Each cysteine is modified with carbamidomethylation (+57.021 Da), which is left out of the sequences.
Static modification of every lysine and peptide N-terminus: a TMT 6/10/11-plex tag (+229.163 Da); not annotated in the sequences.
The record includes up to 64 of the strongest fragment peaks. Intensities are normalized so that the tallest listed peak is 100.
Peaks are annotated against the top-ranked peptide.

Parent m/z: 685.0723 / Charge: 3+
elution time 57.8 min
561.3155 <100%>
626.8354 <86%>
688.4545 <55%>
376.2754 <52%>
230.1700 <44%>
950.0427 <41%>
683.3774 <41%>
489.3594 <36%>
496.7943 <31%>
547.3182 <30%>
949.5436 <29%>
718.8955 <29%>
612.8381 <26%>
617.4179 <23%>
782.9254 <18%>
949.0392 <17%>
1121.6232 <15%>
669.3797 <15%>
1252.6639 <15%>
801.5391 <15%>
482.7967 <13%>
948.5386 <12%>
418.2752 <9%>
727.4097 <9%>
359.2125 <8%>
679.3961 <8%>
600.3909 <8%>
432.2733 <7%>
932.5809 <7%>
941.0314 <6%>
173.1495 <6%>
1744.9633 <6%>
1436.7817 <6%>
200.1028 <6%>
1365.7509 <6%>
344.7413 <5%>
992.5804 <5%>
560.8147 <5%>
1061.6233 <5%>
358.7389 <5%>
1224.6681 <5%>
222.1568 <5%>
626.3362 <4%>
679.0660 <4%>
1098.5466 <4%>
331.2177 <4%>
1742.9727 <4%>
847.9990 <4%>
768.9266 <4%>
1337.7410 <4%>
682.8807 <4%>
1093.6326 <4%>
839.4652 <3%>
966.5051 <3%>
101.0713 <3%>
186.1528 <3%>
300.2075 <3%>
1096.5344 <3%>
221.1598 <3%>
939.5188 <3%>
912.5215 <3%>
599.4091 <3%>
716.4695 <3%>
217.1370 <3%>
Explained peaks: 376.2754 = y1 | 489.3594 = y2 | 617.4179 = y3 | 688.4545 = y4 | 801.5391 = y5 | 932.5809 = y6 | 1061.6233 = y7 | 1337.7410 = y9 | 847.9990 = y10 2+ | 359.2125 = b1 | 716.4695 = b2 | 358.7389 = b2 2+ | 432.2733 = b3 2+ | 992.5804 = b4 | 496.7943 = b4 2+ | 1121.6232 = b5 | 561.3155 = b5 2+ | 1252.6639 = b6 | 626.8354 = b6 2+ | 1365.7509 = b7 | 683.3774 = b7 2+ | 1436.7817 = b8 | 718.8955 = b8 2+ | 782.9254 = b9 2+ | 839.4652 = b10 2+ | 599.4091 = y3-H2O | 600.3909 = y3-NH3 | 331.2177 = a1 | 1093.6326 = a5 | 1224.6681 = a6 | 679.0660 = precursor-H2O 3+ | 679.3961 = precursor-NH3 3+ | 200.1028 = internal-AQ | 101.0713 = imm(Q) | 230.1700 = cleaved tag
Candidate: EKFEEMIAQIK
Certainty: very high
Mods: only the fixed ones | Elemental formula: C85[13C]12H160N17[15N]3O25S | Calculated mass: 2052.1898 Da | Bonds covered: 10 of 10 | Source protein: T-complex protein 1 subunit epsilon (Cct5, Q68FQ0) | Neutral mass: 2052.195 Da

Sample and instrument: Biological source: Rattus norvegicus. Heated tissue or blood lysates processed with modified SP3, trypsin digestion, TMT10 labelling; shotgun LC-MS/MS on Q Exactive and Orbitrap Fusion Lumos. The digest was prepared with trypsin. How were the ions fragmented? By HCD.